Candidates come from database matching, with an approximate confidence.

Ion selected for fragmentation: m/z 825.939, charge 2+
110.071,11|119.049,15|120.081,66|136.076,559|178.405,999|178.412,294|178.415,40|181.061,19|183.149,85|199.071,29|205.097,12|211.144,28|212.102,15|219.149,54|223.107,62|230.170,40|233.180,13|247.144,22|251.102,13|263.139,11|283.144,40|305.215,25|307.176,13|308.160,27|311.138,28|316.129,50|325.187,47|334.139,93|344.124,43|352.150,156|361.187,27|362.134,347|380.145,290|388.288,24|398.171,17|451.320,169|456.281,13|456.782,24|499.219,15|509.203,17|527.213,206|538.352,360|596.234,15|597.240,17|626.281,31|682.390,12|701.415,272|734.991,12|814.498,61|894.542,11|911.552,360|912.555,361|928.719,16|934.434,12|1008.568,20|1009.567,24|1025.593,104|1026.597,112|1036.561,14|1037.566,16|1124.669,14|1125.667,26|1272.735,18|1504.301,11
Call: (ac)-SSYFVNPLYSK(tmtpro) (very strong)
Elemental formula: C72[13C]7H116N14[15N]2O22
Calculated monoisotopic mass: 1649.8626 Da
Explained intensity: 68%
Bond coverage: 8 of 10
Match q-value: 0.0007
Species: Homo sapiens
Measured neutral mass: 1649.863 Da
Residues whose order the peaks leave open: S1-Y3
Ions assigned:
ion	m/z
y1	451.320
y2	538.352
y3	701.415
y4	814.498
y5	911.552
y5++	456.281
y6	1025.593
y7	1124.669
b3	380.145
b4	527.213
b5	626.281
y6-NH3	1008.568
b2-H2O	199.071
b3-H2O	362.134
b4-H2O	509.203
a3	352.150
a4	499.219
internal-PL-CO	183.149
internal-PL	211.144
internal-NP	212.102
internal-FV-CO	219.149
internal-SY-CO	223.107
internal-FV	247.144
internal-SY	251.102
internal-YF-CO	283.144
internal-YF	311.138
internal-NPL	325.187
internal-FVN	361.187
internal-SYF	398.171
Imm-F	120.081
Imm-Y	136.076
intact tag	305.215
y5 13C	912.555
y6-NH3 13C	1009.567
y6 13C	1026.597

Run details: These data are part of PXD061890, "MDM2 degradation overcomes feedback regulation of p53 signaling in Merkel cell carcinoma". The sample comes from Homo sapiens. Cleavage enzyme: trypsin. Spectra were acquired by HCD fragmentation; the instrument was Orbitrap Fusion Lumos.